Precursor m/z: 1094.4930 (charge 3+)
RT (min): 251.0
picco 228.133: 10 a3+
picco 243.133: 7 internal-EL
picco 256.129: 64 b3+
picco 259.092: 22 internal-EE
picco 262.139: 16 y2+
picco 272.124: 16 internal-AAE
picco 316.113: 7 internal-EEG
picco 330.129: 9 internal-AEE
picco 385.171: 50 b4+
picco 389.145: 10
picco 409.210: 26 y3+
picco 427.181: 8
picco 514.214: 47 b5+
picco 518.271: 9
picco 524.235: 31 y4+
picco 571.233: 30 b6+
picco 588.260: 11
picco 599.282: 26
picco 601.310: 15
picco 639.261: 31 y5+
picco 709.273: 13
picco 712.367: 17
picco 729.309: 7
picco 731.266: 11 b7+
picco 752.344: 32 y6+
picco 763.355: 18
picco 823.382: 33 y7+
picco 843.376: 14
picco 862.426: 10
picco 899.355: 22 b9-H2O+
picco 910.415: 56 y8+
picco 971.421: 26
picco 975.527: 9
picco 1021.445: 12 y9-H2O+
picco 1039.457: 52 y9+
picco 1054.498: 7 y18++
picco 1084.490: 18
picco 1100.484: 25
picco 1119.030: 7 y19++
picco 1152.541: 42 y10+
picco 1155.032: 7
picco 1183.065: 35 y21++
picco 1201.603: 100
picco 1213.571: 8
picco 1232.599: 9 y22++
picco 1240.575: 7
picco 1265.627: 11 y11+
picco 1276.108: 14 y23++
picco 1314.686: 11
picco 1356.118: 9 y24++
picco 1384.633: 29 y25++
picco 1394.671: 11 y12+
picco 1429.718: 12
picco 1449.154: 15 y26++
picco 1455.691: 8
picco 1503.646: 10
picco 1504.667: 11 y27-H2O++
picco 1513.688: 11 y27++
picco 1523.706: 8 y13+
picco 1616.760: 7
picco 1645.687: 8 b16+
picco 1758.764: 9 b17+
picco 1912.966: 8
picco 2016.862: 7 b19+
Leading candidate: [Acetyl]-AAAEEGC[Carbamidomethyl]SVGAEADRELEELLESALDDFDK
Confidence: 0.99
PTMs: acetylation on the N-terminus and carbamidomethylation on C7 | Molecular formula: C136H213N35O57S | Share of listed intensity explained: 67% | Bond coverage: 22 of 29 | Taxon: Homo sapiens | Measured neutral mass: 3280.457 Da | Order not shown by the fragments: A1-A3, G10-A11, A13-E16, D29-K30

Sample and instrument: The analysed material came from Homo sapiens. The sample: material: high-grade serous ovarian tumour tissue; clinical group: high-grade serous ovarian cancer. Protease used: trypsin. Peptides were fragmented with HCD.